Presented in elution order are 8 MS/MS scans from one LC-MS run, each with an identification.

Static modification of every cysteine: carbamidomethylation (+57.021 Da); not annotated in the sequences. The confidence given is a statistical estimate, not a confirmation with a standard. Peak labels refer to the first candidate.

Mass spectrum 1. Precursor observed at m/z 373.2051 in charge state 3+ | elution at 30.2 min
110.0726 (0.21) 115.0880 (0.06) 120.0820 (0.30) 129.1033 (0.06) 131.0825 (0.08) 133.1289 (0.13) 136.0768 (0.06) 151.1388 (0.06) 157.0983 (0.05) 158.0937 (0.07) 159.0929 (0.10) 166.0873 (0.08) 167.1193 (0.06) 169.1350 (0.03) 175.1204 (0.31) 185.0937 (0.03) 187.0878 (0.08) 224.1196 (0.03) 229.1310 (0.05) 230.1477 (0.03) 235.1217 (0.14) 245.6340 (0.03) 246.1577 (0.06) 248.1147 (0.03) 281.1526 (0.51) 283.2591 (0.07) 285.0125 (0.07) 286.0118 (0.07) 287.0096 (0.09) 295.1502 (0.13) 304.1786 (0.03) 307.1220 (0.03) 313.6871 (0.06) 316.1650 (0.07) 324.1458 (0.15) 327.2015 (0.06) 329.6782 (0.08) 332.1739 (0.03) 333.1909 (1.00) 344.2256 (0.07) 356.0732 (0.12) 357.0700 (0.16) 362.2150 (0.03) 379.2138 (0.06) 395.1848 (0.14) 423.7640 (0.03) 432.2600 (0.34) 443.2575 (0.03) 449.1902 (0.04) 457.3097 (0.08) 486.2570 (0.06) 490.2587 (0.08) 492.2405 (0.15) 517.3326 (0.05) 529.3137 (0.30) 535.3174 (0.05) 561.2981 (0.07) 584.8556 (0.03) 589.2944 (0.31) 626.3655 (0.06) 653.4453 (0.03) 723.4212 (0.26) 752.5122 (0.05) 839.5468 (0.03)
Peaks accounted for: imm H = 110.0726, y1-NH3 = 158.0937, imm W = 159.0929, y1 = 175.1204, y2-NH3 = 229.1310, HP internal = 235.1217, y2 = 246.1577, b5++ = 295.1502, y6++ = 313.6871, y3-NH3 = 316.1650, WH internal = 324.1458, HPP internal = 332.1739, y3 = 333.1909, y7++ = 362.2150, b3 = 395.1848, y4 = 432.2600, b4 = 492.2405, y5 = 529.3137, a5 = 561.2981, b5 = 589.2944, y6 = 626.3655, y7 = 723.4212
Assignment: AWHPPPVSAR
Match confidence: confident, 99%
Other possibilities: nothing close
Calculated monoisotopic mass: 1116.5829 Da | Explained intensity: 56% | Bonds covered: 7 of 9 | Precursor neutral mass: 1116.593 Da

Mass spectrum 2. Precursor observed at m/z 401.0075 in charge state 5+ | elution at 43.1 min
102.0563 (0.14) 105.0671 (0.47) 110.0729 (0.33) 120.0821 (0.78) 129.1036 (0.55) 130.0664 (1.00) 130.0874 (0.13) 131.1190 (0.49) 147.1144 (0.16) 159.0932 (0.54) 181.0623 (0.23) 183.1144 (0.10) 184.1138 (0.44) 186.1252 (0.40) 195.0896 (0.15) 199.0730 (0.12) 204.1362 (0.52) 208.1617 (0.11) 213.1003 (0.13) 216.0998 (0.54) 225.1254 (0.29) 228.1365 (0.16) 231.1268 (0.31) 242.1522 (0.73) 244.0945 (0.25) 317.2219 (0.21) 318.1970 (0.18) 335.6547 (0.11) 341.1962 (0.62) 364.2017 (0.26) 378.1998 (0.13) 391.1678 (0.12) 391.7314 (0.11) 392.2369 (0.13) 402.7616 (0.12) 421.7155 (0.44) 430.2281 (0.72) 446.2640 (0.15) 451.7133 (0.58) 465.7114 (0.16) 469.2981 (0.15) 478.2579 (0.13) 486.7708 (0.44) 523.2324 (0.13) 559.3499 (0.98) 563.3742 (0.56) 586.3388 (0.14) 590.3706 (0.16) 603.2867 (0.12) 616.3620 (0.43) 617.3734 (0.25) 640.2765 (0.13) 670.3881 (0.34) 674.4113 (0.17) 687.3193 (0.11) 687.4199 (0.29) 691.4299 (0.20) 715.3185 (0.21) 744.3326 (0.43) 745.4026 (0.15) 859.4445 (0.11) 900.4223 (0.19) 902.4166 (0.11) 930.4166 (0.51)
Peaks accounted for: imm E = 102.0563, imm H = 110.0729, imm F = 120.0821, y1-H2O = 129.1036, y1-NH3 = 130.0874, y1 = 147.1144, imm W = 159.0932, y2-H2O = 186.1252, b2-NH3 = 199.0730, y2 = 204.1362, b2 = 216.0998, y3 = 341.1962, y6-H2O++ = 364.2017, NEF internal = 391.1678, y7-NH3++ = 421.7155, y7++ = 430.2281, b7++ = 465.7114, y8-NH3++ = 478.2579, y8++ = 486.7708, y5 = 616.3620, b6 = 744.3326, y6 = 745.4026, y7 = 859.4445, a7 = 902.4166, b7 = 930.4166
Assignment: SQQERDWVLNEFKHGK
Match confidence: confident, 99%
Other possibilities: nothing close
Calculated monoisotopic mass: 1999.9864 Da | Explained intensity: 45% | Bonds covered: 10 of 15 | Precursor neutral mass: 2000.001 Da

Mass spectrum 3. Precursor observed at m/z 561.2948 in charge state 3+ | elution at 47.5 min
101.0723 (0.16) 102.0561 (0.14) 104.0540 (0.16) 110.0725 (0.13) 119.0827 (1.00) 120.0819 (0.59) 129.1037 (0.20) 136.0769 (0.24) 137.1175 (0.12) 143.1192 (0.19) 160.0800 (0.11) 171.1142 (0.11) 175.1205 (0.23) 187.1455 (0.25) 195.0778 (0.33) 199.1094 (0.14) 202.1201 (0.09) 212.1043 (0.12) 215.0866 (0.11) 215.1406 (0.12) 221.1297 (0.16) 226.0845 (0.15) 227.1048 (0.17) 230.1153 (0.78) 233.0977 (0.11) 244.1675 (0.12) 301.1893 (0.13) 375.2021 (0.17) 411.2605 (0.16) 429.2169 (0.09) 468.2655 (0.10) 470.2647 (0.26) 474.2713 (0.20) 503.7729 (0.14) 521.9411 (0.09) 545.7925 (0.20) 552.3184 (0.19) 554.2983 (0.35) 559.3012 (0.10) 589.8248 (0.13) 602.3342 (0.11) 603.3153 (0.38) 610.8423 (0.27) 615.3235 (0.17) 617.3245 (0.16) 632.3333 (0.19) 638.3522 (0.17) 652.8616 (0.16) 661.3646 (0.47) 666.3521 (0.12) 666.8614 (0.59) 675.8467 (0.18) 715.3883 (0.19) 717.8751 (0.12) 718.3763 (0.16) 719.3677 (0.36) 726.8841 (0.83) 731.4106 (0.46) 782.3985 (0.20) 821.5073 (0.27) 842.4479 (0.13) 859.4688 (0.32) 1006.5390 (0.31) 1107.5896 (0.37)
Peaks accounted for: imm Q = 101.0723, imm E = 102.0561, imm M = 104.0540, imm F = 120.0819, VA-CO internal = 143.1192, VA internal = 171.1142, y1 = 175.1205, TL-CO internal = 187.1455, a2 = 202.1201, b2-H2O = 212.1043, MT-H2O internal = 215.0866, TL internal = 215.1406, b2 = 230.1153, MT internal = 233.0977, y3 = 375.2021, y4 = 474.2713, y8++ = 503.7729, y9++ = 554.2983, y5 = 603.3153, y10++ = 610.8423, y11++ = 661.3646, y12-H2O++ = 717.8751, y12-NH3++ = 718.3763, y12++ = 726.8841, y6 = 731.4106, y13-NH3++ = 782.3985, y7-NH3 = 842.4479, y7 = 859.4688, y8 = 1006.5390, y9 = 1107.5896
Assignment: TQMTLTFQKEVAER
Match confidence: confident, 99%
Other possibilities: nothing close
Calculated monoisotopic mass: 1680.8505 Da | Explained intensity: 53% | Bonds covered: 11 of 13 | Precursor neutral mass: 1680.863 Da

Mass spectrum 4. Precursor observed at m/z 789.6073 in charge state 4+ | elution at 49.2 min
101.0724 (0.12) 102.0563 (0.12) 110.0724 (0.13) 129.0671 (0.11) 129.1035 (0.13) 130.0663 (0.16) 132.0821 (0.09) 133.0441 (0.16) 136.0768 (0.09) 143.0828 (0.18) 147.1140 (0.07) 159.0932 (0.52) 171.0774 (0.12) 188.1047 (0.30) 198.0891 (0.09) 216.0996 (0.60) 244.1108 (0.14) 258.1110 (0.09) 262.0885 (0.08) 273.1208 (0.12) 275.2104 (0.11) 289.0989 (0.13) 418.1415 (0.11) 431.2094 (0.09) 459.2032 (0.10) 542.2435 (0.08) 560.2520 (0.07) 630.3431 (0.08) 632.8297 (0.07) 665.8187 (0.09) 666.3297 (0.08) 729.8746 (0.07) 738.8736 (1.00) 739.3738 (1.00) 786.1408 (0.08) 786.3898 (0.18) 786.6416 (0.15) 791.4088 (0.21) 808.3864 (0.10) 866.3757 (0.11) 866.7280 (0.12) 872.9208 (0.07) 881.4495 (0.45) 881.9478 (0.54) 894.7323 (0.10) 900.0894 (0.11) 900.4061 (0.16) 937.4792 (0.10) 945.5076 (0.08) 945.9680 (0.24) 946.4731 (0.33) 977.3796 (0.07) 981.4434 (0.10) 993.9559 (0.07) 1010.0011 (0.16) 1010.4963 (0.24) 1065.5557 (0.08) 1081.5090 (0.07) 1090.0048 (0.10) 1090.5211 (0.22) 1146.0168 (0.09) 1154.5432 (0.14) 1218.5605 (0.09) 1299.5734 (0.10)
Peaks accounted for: imm Q = 101.0724, imm E = 102.0563, imm H = 110.0724, y1-H2O = 129.1035, imm C(cam) = 133.0441, imm Y = 136.0768, y1 = 147.1140, imm W = 159.0932, a2 = 188.1047, b2-H2O = 198.0891, b2 = 216.0996, GW internal = 244.1108, QE internal = 258.1110, TC internal = 262.0885, b3 = 273.1208, y2 = 275.2104, CQ internal = 289.0989, CQE internal = 418.1415, a4 = 431.2094, b4 = 459.2032, b5-H2O = 542.2435, b5 = 560.2520, y5 = 630.3431, y10++ = 632.8297, y12-H2O++ = 729.8746, y12++ = 738.8736, y12++ 13C = 739.3738, y14++ = 881.4495, y14++ 13C = 881.9478, y15++ = 945.9680, y15++ 13C = 946.4731, b8 = 977.3796, y16++ = 1010.0011, y16++ 13C = 1010.4963, y17-NH3++ = 1081.5090, y17++ = 1090.0048, y18-NH3++ = 1146.0168, y18++ = 1154.5432, y19++ = 1218.5605
Assignment: NTGWTCQECQEWVPDRESYVSHMKK
Match confidence: confident, 99%
Other possibilities: nothing close
Calculated monoisotopic mass: 3154.3695 Da | Explained intensity: 74% | Bonds covered: 15 of 24 | Precursor neutral mass: 3154.400 Da

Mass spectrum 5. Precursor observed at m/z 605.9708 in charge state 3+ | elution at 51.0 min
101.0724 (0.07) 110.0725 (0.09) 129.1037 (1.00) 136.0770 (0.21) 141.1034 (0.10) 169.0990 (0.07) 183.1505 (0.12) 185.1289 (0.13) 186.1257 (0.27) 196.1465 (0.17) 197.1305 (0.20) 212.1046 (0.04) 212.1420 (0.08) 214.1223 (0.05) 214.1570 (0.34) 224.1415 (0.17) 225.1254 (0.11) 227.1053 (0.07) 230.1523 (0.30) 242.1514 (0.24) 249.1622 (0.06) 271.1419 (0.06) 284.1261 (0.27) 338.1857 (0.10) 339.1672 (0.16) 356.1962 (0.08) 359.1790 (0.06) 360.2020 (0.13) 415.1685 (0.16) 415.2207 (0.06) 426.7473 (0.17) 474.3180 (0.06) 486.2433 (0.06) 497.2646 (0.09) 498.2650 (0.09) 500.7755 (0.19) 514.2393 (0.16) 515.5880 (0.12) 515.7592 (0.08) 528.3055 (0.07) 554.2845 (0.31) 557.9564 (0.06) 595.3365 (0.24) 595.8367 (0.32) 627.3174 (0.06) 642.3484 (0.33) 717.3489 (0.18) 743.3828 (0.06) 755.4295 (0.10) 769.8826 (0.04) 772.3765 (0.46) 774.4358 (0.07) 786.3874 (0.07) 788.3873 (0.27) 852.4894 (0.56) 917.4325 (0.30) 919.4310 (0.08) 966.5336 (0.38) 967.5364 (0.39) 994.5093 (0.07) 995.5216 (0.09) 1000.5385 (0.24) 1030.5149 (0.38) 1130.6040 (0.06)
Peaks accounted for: imm Q = 101.0724, imm H = 110.0725, imm Y = 136.0770, PAD internal = 284.1261, y6++ = 359.1790, y3 = 360.2020, PADM internal = 415.1685, y4 = 497.2646, PADMV internal = 514.2393, y9++ = 515.7592, y5 = 554.2845, y15+++ = 557.9564, y6 = 717.3489, y14++ = 772.3765, b7 = 786.3874, y7 = 788.3873, y8 = 917.4325, y9 = 1030.5149
Assignment: (carb)-TKPADMVIEAYGHGQR
Match confidence: confident, 99%
Other possibilities: nothing close
Calculated monoisotopic mass: 1814.8734 Da | Explained intensity: 30% | Bonds covered: 9 of 15 | Precursor neutral mass: 1814.891 Da

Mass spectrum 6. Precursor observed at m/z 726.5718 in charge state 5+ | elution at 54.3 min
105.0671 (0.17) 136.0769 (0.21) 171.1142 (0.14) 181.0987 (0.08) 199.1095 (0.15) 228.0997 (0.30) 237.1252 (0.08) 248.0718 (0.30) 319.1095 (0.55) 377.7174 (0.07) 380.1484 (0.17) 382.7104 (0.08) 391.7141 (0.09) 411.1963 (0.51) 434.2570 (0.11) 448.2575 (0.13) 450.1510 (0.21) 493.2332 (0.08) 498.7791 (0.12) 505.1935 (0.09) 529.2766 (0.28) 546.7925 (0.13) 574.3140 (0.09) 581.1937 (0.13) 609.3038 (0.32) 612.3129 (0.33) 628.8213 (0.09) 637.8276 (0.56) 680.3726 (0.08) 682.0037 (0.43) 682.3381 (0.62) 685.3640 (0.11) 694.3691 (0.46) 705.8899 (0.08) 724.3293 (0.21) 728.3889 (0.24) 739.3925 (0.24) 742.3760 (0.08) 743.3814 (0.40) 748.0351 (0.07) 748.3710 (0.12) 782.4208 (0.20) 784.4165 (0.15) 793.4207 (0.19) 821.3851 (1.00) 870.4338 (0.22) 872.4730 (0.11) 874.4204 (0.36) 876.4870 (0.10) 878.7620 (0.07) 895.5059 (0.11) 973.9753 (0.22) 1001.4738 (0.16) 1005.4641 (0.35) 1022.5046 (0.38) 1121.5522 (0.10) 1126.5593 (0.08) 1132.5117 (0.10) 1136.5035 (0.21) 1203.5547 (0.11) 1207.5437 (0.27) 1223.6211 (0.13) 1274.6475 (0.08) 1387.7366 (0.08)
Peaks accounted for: imm Y = 136.0769, PT-CO internal = 171.1142, PT-H2O internal = 181.0987, PT internal = 199.1095, TYD internal = 380.1484, b7-H2O++ = 382.7104, b7++ = 391.7141, y7++ = 411.1963, b8++ = 448.2575, ITYD internal = 493.2332, b9++ = 498.7791, b4 = 529.2766, y5 = 609.3038, b11-H2O++ = 628.8213, b11++ = 637.8276, y19+++ = 682.0037, y19+++ 13C = 682.3381, b12-H2O++ = 685.3640, b12++ = 694.3691, y6 = 724.3293, y21+++ = 748.0351, y21+++ 13C = 748.3710, b7 = 782.4208, b14-H2O++ = 784.4165, b14++ = 793.4207, y7 = 821.3851, b8 = 895.5059, y18++ = 973.9753, y19++ = 1022.5046, y21++ = 1121.5522, b11 = 1274.6475, b12 = 1387.7366
Assignment: EKRDPGVITYDLPTPPGEKKDVSGPMPDSYSPR
Match confidence: probable, 90%
Other possibilities: nothing close
Calculated monoisotopic mass: 3627.7879 Da | Explained intensity: 56% | Bonds covered: 11 of 32 | Precursor neutral mass: 3627.823 Da

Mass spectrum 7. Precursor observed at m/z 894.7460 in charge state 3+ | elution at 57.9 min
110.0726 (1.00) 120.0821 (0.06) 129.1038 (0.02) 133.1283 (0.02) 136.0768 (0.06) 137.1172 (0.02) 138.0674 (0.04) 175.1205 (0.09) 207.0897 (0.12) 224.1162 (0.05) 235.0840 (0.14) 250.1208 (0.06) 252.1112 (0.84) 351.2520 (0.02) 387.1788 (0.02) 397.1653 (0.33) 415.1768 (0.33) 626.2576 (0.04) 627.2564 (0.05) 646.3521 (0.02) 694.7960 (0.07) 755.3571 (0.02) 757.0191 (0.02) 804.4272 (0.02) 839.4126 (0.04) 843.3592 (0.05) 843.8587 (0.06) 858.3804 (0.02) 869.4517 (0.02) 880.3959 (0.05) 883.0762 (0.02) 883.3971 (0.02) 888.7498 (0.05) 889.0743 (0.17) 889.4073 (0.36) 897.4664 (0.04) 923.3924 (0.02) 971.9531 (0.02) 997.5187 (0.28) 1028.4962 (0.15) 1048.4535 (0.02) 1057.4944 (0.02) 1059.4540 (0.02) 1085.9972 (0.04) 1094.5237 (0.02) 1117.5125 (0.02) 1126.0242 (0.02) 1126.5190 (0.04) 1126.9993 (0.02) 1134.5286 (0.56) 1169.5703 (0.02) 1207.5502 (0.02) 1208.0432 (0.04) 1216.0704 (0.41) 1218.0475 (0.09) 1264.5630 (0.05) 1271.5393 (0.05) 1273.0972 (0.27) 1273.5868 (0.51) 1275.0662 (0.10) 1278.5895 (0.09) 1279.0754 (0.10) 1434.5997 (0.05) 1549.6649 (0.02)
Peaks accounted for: imm H = 110.0726, imm F = 120.0821, imm Y = 136.0768, y1 = 175.1205, a2 = 224.1162, b2-NH3 = 235.0840, b2 = 252.1112, a3 = 387.1788, b3-H2O = 397.1653, b3 = 415.1768, b5 = 627.2564, b7 = 839.4126, b14++ = 843.3592, b14++ 13C = 843.8587, parent-H2O+++ = 888.7498, parent-NH3+++ = 889.0743, parent-NH3+++ 13C = 889.4073, y16++ = 971.9531, y8 = 997.5187, y17++ = 1028.4962, y18++ = 1085.9972, y9-H2O = 1094.5237, y19-NH3++ = 1126.0242, y19-NH3++ 13C = 1126.5190, y19++ = 1134.5286, y10 = 1169.5703, y20-NH3++ = 1207.5502, y20-NH3++ 13C = 1208.0432, y20++ = 1216.0704, y21-NH3++ = 1264.5630, y21++ = 1273.0972
Assignment: HNYPDLVERDCNGDTPNLSFYR
Match confidence: probable, 90%
Other possibilities: nothing close
Calculated monoisotopic mass: 2681.1929 Da | Explained intensity: 76% | Bonds covered: 10 of 21 | Precursor neutral mass: 2681.216 Da

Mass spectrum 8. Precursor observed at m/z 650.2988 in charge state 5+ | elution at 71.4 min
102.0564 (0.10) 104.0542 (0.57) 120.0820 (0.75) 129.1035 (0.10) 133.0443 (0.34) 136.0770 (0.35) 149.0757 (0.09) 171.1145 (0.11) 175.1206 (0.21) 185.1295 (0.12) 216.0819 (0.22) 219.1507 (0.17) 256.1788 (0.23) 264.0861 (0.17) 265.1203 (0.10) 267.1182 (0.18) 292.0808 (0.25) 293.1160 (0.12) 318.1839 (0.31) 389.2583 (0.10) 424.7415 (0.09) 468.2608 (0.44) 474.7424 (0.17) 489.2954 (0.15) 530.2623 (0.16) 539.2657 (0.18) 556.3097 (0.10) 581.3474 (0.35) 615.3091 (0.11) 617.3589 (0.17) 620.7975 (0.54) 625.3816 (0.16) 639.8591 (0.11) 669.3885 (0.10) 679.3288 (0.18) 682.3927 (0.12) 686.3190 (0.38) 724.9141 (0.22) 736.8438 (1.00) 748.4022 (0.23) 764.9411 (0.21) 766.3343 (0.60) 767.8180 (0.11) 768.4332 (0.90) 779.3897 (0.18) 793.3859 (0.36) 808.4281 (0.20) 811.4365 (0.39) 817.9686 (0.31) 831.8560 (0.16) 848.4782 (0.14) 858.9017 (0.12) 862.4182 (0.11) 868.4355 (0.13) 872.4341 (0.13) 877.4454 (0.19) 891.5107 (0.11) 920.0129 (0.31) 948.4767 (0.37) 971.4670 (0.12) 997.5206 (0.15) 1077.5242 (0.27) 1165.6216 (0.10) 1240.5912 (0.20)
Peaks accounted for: imm E = 102.0564, imm M = 104.0542, b2-NH3++ = 120.0820, imm C(cam) = 133.0443, imm Y = 136.0770, y1 = 175.1206, b2 = 256.1788, MC-CO internal = 264.0861, YE-CO internal = 265.1203, MC internal = 292.0808, YE internal = 293.1160, b4 = 468.2608, y7++ = 474.7424, y3 = 489.2954, y8-H2O++ = 530.2623, y8++ = 539.2657, b5 = 581.3474, y4 = 617.3589, y9++ = 620.7975, b11++ = 679.3288, b6 = 682.3927, y10++ = 686.3190, b12++ = 736.8438, y5 = 748.4022, y11++ = 766.3343, b13++ = 793.3859, b7 = 811.4365, y12++ = 831.8560, b14++ = 858.9017, y6 = 877.4454, y7 = 948.4767, b8 = 971.4670, y8 = 1077.5242, y9 = 1240.5912
Assignment: RVPDITECKEEDIMCMYEAEMQWKR
Match confidence: confident, 99%
Other possibilities: nothing close
Calculated monoisotopic mass: 3246.4276 Da | Explained intensity: 65% | Bonds covered: 19 of 24 | Precursor neutral mass: 3246.458 Da

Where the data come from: Derived from Homo sapiens. Experimental condition: extract: whole proteome; method: triplex SILAC (light/medium/heavy), basic reversed-phase fractionation, Q Exactive; silac mix: light lenalidomide 1 uM, medium lenalidomide 10 uM, heavy DMSO; fraction: 03. Proteolysis: trypsin. The fragmentation method was HCD.